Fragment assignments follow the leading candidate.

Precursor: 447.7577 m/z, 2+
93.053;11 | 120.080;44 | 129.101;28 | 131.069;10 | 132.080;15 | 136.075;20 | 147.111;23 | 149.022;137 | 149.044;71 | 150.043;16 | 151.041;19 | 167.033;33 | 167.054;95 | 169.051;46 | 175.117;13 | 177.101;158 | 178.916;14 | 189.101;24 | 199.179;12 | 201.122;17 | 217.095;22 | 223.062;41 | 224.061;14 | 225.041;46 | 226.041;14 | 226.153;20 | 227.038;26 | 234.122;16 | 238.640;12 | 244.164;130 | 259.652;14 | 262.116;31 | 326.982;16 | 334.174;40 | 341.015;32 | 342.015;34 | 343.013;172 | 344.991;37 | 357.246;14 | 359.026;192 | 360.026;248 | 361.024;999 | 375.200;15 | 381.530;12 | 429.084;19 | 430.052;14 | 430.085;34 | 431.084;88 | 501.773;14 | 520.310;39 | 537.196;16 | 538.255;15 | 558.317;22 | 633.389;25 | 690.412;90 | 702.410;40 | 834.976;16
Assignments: 147.111 y1, 244.164 y2, 357.246 y3, 520.310 y4, 633.389 y5, 690.412 y6, 262.116 b2, 375.200 b3, 129.101 y1-H2O, 226.153 y2-H2O, 177.101 a1, 234.122 a2, 120.080 Imm-F, 136.075 Imm-Y
Ranking:
1. [Carbamidomethyl]-FGLYLPK 0.75
2. anything else 0.25
Measured neutral mass: 893.501 Da

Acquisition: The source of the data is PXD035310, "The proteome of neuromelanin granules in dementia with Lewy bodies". Origin (species): Homo sapiens. Digestion of the proteins employed trypsin. The measurements used Orbitrap Fusion Lumos as the mass spectrometer and HCD for fragmentation.